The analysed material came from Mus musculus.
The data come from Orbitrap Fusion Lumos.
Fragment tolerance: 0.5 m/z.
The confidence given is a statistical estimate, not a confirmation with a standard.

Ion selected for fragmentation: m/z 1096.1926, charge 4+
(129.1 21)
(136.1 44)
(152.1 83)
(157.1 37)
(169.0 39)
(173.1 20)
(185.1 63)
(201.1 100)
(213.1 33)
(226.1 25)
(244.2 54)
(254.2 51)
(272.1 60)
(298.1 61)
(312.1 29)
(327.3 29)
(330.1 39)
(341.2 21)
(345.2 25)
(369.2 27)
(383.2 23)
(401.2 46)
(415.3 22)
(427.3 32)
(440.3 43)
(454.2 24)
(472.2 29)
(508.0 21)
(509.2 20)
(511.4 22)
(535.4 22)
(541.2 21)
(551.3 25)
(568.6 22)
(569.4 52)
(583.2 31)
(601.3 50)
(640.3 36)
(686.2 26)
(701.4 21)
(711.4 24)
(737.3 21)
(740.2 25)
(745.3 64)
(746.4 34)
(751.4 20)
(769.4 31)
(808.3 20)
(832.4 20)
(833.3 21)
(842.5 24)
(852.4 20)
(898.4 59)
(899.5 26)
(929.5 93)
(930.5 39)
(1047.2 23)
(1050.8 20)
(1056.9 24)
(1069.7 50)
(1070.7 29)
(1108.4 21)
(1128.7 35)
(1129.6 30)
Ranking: no peptide assigned
Observed mass: 4380.741 Da